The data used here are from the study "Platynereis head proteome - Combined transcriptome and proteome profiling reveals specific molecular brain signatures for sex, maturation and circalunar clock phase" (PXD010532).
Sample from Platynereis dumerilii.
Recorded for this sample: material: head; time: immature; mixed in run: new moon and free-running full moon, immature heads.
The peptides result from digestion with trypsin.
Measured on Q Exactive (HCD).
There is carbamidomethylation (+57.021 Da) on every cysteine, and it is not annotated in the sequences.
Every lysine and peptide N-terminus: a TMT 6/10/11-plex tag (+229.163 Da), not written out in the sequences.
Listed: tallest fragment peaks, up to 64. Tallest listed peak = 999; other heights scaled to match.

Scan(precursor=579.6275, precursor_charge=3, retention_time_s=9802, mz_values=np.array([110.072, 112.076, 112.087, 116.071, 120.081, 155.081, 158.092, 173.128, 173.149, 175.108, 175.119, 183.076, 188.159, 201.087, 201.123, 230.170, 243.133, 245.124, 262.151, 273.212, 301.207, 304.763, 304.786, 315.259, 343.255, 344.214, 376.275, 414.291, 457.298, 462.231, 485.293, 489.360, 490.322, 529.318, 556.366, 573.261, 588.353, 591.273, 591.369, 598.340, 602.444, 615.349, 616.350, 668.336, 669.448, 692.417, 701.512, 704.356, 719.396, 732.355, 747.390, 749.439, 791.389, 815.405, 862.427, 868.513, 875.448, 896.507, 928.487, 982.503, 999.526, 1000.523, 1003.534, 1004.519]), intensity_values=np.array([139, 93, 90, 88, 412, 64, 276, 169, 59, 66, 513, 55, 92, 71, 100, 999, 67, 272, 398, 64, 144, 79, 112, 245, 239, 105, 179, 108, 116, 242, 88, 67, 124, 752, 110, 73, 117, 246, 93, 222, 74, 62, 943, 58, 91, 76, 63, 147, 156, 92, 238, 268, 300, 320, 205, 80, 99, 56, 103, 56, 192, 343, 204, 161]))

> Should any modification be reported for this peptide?
No, nothing to report.

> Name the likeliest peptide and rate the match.
1. ALDSMQASLEAESR, probability 99%

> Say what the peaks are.
R-NH3 immonium: 112.09
y1-NH3: 158.09
internal SL-CO: 173.13
y1: 175.12
internal EA-H2O: 183.08
internal EA: 201.09
internal SL: 201.12
tag ion: 230.17
internal LE: 243.13
y2-NH3: 245.12
y2: 262.15
a1: 273.21
b1: 301.21
b2: 414.29
y4: 462.23
b3: 529.32
y5-H2O: 573.26
a4: 588.35
y5: 591.27
b4-H2O: 598.34
b4: 616.35
y6: 704.36
a5: 719.40
b5: 747.39
y7: 791.39
y8: 862.43
b6: 875.45

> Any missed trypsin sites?
No site was missed.

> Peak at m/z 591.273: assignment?
The ion observed at m/z 591.273 is y5. It represents the last 5 residues (EAESR), charge 1+.

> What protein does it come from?
Myosin (A0A023PPQ5), residues 1593 to 1606.